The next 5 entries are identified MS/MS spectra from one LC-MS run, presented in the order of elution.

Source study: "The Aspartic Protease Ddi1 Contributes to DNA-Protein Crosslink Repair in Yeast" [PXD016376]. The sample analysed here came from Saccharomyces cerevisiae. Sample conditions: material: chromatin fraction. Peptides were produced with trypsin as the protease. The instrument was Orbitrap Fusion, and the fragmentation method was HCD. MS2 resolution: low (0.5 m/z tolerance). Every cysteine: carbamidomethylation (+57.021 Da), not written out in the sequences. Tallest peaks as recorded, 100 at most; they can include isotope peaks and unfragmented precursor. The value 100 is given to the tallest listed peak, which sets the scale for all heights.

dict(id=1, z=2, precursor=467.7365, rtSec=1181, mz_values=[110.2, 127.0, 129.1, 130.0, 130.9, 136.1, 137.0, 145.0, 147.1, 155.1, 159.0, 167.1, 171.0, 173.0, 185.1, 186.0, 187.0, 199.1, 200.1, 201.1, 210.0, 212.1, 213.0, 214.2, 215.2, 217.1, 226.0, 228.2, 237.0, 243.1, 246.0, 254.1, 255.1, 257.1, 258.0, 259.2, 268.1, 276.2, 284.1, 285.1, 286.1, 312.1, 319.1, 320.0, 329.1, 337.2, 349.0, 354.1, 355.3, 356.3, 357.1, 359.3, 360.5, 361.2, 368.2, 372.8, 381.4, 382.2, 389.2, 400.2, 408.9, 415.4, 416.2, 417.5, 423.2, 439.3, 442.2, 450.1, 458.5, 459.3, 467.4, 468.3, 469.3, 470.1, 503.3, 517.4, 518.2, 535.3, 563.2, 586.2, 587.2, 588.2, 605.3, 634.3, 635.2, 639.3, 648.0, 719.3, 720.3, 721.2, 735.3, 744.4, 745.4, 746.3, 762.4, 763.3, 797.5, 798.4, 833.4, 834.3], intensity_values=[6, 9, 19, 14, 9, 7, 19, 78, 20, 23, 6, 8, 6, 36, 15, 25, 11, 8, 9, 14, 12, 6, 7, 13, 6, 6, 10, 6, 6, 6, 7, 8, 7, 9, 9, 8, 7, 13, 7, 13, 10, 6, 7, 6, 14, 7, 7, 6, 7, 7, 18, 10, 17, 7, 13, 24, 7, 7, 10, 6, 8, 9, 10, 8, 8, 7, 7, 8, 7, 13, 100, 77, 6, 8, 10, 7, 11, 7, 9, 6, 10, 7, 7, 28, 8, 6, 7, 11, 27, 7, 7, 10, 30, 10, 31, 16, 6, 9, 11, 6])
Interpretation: TAQMNLEK
Assignment confidence: very high, 99%
Peak annotations:
147.1	y1
276.2	y2
389.2	y3
503.3	y4
634.3	y5
762.4	y6
833.4	y7
173.0	b2
129.1	y1-H2O
745.4	y6-NH3
155.1	b2-H2O
284.1	b3-NH3
145.0	a2
635.2	y5 iso1
746.3	y6-NH3 iso1
763.3	y6 iso1
834.3	y7 iso1

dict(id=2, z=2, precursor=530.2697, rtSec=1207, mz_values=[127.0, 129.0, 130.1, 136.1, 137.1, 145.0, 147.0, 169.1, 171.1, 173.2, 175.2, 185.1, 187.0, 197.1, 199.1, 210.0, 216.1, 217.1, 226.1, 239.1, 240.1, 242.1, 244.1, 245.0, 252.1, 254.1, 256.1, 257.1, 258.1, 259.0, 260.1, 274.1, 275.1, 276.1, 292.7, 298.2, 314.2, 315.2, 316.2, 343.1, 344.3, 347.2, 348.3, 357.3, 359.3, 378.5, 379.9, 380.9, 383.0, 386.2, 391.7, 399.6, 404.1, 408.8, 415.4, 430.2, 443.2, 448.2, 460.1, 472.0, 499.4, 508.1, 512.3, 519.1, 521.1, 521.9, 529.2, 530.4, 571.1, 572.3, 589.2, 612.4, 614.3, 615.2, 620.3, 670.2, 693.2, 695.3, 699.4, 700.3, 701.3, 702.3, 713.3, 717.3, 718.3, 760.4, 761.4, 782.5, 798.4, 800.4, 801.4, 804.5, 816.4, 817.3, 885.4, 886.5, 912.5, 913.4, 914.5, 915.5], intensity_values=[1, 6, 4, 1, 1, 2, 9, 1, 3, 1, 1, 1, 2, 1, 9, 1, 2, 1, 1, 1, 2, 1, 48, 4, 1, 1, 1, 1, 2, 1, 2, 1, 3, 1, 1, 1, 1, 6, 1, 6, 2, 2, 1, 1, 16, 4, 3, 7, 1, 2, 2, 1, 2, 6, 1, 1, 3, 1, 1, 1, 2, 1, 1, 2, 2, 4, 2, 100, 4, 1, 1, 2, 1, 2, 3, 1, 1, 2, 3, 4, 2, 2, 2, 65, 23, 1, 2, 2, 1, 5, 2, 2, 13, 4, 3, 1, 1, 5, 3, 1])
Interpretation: SGVVPTDEQK
Assignment confidence: very high, 99%
Peak annotations:
147.0	y1
275.1	y2
404.1	y3
519.1	y4
620.3	y5
717.3	y6
359.3	y6^2
816.4	y7
408.8	y7^2
145.0	b2
244.1	b3
343.1	b4
913.4	b9
129.0	y1-H2O
257.1	y2-H2O
258.1	y2-NH3
386.2	y3-H2O
699.4	y6-H2O
700.3	y6-NH3
216.1	a3
315.2	a4
701.3	y6-NH3 iso1
718.3	y6 iso1
817.3	y7 iso1
914.5	b9 iso1

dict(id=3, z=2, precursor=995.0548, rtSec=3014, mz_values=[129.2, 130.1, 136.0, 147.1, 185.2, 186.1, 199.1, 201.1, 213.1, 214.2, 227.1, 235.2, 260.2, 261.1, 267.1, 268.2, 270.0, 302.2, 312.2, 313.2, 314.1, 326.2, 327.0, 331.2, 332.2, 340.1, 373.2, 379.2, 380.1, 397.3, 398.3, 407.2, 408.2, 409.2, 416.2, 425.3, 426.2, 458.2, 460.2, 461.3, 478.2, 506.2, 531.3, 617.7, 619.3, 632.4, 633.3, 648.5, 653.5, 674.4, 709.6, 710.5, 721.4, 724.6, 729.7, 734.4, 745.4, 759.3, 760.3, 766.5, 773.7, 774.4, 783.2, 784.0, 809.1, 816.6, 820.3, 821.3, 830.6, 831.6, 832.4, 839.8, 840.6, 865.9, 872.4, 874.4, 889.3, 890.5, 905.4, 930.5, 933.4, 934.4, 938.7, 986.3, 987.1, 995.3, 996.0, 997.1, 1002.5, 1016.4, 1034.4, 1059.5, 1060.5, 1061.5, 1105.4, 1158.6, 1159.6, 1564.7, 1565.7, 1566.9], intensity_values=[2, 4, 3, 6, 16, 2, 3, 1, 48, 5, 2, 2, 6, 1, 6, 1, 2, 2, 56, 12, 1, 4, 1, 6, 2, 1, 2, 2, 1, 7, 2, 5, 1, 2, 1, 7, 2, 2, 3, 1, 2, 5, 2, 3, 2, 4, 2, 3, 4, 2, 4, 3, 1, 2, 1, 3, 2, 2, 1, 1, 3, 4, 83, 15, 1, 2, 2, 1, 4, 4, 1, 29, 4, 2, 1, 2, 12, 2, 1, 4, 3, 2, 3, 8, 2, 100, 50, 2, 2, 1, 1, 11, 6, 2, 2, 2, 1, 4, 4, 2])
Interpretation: IVVLPGDHVGQEITAEAIK
Assignment confidence: very high, 99%
Peak annotations:
147.1	y1
260.2	y2
331.2	y3
460.2	y4
531.3	y5
632.4	y6
745.4	y7
1059.5	y10
1158.6	y11
734.4	y14^2
1564.7	y15
783.2	y15^2
839.8	y16^2
889.3	y17^2
213.1	b2
312.2	b3
425.3	b4
930.5	b9
130.1	y1-NH3
185.2	a2
397.3	a4
986.3	precursor-H2O^2
426.2	b4 iso1
461.3	y4 iso1
633.3	y6 iso1
1060.5	y10 iso1
1159.6	y11 iso1
1565.7	y15 iso1

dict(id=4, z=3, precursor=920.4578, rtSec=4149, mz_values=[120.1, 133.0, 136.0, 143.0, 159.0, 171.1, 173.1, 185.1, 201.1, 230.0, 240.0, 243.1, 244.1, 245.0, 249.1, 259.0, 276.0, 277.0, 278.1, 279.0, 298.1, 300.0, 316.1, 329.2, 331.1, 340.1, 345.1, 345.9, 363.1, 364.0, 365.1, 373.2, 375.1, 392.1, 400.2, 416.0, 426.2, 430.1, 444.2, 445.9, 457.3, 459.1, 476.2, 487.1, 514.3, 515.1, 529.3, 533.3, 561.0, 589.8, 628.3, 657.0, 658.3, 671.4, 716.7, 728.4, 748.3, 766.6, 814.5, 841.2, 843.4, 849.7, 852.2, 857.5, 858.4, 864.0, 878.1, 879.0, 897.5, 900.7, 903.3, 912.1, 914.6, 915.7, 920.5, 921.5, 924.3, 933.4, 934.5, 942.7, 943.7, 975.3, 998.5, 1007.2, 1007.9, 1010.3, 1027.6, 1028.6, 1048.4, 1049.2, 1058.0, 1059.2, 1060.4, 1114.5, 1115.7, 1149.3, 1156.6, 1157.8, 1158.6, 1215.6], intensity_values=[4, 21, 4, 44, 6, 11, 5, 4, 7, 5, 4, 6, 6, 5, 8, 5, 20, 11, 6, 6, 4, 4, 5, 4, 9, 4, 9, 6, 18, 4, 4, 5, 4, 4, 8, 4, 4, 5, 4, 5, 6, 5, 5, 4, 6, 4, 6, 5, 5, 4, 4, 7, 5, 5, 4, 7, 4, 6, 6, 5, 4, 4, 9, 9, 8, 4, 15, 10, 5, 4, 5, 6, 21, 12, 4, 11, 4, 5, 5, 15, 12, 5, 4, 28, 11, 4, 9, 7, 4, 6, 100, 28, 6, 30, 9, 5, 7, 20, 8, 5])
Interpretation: AVCDSLTEEGEIIWELGSLQERPK
Assignment confidence: very high, 99%
Peak annotations:
244.1	y2
400.2	y3
529.3	y4
857.5	y7
1027.6	y9
1156.6	y10
728.4	y12^2
878.1	y15^2
942.7	y16^2
1007.2	y17^2
1058.0	y18^2
1114.5	y19^2
1157.8	y20^2
171.1	b2
331.1	b3
533.3	b5
143.0	a2
159.0	immonium W
1028.6	y9 iso1

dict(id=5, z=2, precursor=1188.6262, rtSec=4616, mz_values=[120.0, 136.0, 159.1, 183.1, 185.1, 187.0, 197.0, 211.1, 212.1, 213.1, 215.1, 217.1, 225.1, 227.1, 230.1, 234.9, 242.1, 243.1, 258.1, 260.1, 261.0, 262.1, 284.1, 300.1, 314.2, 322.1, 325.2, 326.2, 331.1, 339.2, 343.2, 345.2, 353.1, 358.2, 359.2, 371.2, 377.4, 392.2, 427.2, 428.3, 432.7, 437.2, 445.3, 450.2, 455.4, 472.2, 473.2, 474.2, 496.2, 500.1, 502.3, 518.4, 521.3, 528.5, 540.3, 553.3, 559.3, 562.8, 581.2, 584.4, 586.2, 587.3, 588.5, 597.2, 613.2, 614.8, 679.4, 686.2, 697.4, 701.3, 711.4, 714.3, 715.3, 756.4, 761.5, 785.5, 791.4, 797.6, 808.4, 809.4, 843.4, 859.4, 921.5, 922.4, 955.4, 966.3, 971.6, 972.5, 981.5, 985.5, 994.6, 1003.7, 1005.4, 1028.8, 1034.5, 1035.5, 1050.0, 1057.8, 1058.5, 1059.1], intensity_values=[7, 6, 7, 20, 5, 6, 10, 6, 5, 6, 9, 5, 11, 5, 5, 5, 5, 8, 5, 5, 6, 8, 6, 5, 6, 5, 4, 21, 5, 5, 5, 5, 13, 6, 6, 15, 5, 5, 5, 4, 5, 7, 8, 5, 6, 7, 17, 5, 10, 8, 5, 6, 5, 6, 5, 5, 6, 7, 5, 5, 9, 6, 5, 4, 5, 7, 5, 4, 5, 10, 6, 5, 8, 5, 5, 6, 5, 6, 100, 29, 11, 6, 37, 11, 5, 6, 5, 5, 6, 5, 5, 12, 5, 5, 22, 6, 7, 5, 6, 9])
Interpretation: ELQPIDFLDTGLLLPNTSFSR
Assignment confidence: very high, 99%
Peak annotations:
262.1	y2
496.2	y4
597.2	y5
808.4	y7
921.5	y8
1034.5	y9
1003.7	y18^2
243.1	b2
371.2	b3
581.2	b5
843.4	b7
392.2	y3-NH3
791.4	y7-NH3
225.1	b2-H2O
353.1	b3-H2O
450.2	b4-H2O
679.4	b6-NH3
215.1	a2
343.2	a3
553.3	a5
120.0	immonium F
809.4	y7 iso1
922.4	y8 iso1
1035.5	y9 iso1